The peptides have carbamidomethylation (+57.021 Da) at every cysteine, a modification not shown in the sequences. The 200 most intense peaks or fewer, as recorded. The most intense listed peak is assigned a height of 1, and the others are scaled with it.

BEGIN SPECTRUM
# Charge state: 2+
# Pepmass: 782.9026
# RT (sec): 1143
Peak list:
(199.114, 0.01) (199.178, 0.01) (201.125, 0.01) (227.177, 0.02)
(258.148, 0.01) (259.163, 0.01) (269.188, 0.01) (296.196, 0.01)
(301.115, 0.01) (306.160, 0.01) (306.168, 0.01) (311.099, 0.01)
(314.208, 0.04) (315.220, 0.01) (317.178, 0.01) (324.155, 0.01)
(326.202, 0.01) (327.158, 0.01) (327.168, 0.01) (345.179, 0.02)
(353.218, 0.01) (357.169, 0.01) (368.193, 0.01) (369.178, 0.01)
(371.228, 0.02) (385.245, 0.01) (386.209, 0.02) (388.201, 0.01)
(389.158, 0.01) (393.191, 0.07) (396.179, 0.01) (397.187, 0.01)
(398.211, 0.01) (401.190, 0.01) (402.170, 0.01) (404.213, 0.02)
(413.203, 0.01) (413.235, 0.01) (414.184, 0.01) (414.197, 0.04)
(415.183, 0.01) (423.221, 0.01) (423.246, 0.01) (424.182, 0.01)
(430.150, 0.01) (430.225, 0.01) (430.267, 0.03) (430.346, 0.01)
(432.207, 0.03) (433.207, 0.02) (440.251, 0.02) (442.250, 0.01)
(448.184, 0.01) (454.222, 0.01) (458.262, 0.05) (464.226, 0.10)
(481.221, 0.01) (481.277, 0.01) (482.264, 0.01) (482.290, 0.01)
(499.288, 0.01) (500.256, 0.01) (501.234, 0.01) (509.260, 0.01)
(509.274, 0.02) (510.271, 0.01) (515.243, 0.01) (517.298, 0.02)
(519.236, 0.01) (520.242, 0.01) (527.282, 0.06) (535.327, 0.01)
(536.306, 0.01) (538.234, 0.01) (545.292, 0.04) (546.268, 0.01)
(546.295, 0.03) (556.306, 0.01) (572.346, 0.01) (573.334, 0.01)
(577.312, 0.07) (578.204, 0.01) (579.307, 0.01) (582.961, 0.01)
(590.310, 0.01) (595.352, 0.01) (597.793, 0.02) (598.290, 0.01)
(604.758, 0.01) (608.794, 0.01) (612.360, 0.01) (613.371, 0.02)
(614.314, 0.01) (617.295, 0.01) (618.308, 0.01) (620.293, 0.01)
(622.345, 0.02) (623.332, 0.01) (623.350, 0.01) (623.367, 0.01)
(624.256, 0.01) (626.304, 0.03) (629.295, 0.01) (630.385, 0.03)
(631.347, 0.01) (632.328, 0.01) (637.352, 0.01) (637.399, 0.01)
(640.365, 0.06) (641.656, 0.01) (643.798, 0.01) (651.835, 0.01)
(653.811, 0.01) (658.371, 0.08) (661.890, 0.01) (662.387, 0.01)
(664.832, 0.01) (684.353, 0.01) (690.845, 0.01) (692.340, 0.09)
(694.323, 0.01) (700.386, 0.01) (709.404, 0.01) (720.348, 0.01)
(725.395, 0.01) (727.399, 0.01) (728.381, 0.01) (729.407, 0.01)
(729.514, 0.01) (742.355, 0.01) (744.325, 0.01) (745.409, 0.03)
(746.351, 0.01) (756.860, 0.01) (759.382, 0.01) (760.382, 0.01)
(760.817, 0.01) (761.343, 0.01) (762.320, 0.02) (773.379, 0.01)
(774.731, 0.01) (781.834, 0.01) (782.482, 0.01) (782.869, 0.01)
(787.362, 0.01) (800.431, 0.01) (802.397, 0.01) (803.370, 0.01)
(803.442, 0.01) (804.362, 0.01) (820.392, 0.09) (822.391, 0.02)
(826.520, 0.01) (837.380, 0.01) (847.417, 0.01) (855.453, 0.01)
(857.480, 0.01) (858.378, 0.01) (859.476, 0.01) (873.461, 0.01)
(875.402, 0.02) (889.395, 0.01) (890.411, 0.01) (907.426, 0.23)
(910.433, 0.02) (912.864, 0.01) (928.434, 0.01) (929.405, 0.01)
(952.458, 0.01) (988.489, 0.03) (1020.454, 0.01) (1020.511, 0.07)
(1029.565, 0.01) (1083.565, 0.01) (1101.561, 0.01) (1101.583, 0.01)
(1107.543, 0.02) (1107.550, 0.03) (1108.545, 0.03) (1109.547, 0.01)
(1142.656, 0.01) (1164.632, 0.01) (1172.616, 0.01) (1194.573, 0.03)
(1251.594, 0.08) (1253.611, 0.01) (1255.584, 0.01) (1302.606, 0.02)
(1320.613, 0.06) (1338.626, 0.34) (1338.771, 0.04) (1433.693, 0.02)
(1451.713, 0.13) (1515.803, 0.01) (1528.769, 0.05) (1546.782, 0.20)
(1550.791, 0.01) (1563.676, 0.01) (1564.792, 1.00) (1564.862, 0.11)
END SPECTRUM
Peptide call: ILSGSSLSQDIASMR
Conf.: 99%
Modified residues: none
Chemical formula: C64H113N19O24S
Calculated mass: 1563.7927 Da
Mass error: -1.3 ppm
Explained intensity: 67%
Backbone bonds with an ion: 13 of 14
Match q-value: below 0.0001
From protein: Uncharacterized protein (Amuc_1717, B2UMH9)
Location: 359-373
Precursor neutral mass: 1563.791 Da
Order taken from the database: M14-R15
Identified fragments:
- a2, 199.178
- b2, 227.177
- b3-H2O, 296.196
- y2, 306.160
- b3, 314.208
- int(LSGS), 345.179
- b4-H2O, 353.218
- b4, 371.228
- y3, 393.191
- a5, 430.267
- b5-H2O, 440.251
- y8(2+), 454.222
- b5, 458.262
- y4, 464.226
- a6, 517.298
- b6-H2O, 527.282
- b6, 545.292
- y5, 577.312
- y11(2+), 597.793
- y11(2+) isotope, 598.290
- y12-H2O(2+), 617.295
- y12(2+), 626.304
- a7, 630.385
- b7-H2O, 640.365
- b7, 658.371
- y6, 692.340
- b8-H2O, 727.399
- b8, 745.409
- y7-H2O, 802.397
- y7-NH3, 803.370
- y7, 820.392
- b9-H2O, 855.453
- b9, 873.461
- y8-NH3, 890.411
- y8, 907.426
- b10, 988.489
- y9, 1020.511
- b11-H2O, 1083.565
- b11, 1101.583
- y10, 1107.543
- b12, 1172.616
- y11, 1194.573
- y12, 1251.594
- y13-H2O, 1320.613
- y13, 1338.626
- y14-H2O, 1433.693
- y14, 1451.713
- prec, 1564.792

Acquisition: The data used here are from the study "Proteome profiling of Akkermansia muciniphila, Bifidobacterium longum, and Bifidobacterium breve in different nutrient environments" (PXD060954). Sample species: Akkermansia muciniphila ATCC BAA-835. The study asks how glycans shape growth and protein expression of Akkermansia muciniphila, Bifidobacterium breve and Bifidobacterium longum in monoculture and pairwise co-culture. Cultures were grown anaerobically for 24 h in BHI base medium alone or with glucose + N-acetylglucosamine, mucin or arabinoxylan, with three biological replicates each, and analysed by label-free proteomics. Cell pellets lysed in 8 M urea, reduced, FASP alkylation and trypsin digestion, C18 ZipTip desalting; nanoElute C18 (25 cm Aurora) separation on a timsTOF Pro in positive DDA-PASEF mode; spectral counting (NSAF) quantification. Sample details: strain: ATCC BAA-835; treatment: monoculture; medium: BHI base medium; material: cell pellet; time: 24 h. The digestion used trypsin. The instrument was timsTOF Pro.